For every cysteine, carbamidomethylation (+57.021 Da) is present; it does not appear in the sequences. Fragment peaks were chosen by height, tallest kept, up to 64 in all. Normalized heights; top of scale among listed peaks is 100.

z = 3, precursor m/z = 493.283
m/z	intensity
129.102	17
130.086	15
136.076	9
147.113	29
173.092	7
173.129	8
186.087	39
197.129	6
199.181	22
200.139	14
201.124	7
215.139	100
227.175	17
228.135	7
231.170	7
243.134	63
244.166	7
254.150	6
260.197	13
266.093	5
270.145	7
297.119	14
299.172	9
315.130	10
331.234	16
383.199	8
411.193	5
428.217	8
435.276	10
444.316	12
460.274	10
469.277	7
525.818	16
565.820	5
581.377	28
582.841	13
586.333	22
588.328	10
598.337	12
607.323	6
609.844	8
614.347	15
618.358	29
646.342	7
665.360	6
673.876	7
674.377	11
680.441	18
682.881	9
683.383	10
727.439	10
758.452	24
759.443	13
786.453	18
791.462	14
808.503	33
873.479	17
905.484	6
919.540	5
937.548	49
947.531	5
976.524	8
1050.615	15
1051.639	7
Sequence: LEANLEQVHLALK (0.99)
Mods: none
Chemical formula: C66H112N18O20
Calculated monoisotopic mass: 1476.8300 Da
Matched intensity: 63%
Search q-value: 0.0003
Protein: Dysferlin (Dysf, A0A0G2K7B6)
Species: Rattus norvegicus
Residues whose order the peaks leave open: none
Interpreted peaks: [(129.102, "y1-H2O"), (130.086, "y1-NH3"), (147.113, "y1"), (186.087, "int AN"), (200.139, "int NL-CO"), (215.139, "a2"), (228.135, "int NL"), (243.134, "b2"), (260.197, "y2"), (297.119, "int EAN-H2O"), (299.172, "int ANL"), (315.130, "int EAN"), (331.234, "y3"), (428.217, "b4"), (444.316, "y4"), (460.274, "y8-H2O^2"), (469.277, "y8^2"), (525.818, "y9^2"), (581.377, "y5"), (582.841, "y10^2"), (609.844, "y11-NH3^2"), (618.358, "y11^2"), (673.876, "y12-H2O^2"), (680.441, "y6"), (682.881, "y12^2"), (683.383, "y12^2 iso1"), (808.503, "y7"), (919.540, "y8-H2O"), (937.548, "y8")]

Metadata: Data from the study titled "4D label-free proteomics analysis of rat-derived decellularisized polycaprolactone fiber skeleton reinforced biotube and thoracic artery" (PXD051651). The sample comes from Rattus norvegicus. Sample details: material: decellularized polycaprolactone fiber reinforced biotube. enzyme=trypsin. Fragment spectra were generated by HCD and measured on Orbitrap Fusion.